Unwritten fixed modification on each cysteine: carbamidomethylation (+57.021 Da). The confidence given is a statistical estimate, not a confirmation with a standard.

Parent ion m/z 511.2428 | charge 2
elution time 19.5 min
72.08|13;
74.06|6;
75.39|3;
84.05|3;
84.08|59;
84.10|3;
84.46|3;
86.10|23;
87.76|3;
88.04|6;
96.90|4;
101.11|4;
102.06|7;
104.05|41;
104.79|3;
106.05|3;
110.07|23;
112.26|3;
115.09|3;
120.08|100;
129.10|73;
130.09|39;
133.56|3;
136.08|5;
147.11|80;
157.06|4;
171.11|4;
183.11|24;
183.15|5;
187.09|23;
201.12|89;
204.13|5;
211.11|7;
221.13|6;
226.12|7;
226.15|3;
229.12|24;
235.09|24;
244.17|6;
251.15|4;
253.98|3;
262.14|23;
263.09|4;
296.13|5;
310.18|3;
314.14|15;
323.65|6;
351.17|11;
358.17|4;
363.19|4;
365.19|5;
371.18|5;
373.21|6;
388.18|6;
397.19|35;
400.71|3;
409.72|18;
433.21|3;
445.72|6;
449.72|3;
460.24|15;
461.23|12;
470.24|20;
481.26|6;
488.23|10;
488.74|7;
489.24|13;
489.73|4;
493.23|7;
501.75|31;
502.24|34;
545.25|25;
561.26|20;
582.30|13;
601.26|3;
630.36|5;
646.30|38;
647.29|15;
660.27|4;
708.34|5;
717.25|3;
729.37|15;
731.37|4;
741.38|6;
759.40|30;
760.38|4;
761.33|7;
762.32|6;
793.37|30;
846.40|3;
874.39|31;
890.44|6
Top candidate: EVFTGHM(ox)GK
Confidence: very high
Lower-ranked matches: none found
Elemental formula: C44H68N12O14S
Error: +1.2 ppm
Explained intensity: 60%
Bond coverage: 7 of 8
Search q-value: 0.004
Protein's organism: Mus musculus
Measured neutral mass: 1020.471 Da
Specificity: one end was not made by the enzyme
Residues whose order the peaks leave open: E1-V2
Assigned peaks: immonium V (72.08) | immonium T (74.06) | immonium E-H2O (84.05) | immonium K-NH3 (84.08) | immonium K (101.11) | a1 (102.06) | immonium M (104.05) | immonium H (110.07) | immonium F (120.08) | y1-H2O (129.10) | y1-NH3 (130.09) | y1 (147.11) | a2 (201.12) | y2 (204.13) | b2-H2O (211.11) | b2 (229.12) | y6++ (323.65) | y3 (351.17) | b3-H2O (358.17) | y7-CH4SO++ (365.19) | y7-H2O++ (388.18) | y7++ (397.19) | y5-CH4SO (481.26) | y4 (488.23) | prec-H2O++ (502.24) | y5 (545.25) | y6-CH4SO (582.30) | y6 (646.30) | y7-CH4SO (729.37) | y7 (793.37)

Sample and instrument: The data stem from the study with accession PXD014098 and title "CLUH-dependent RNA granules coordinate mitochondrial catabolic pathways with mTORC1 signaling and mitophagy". Sample source (organism): Mus musculus. Sample details: material: primary hepatocytes; genotype: liver-specific Cluh knockout. The digesting enzyme was trypsin. How were the spectra acquired? On Q Exactive, using HCD.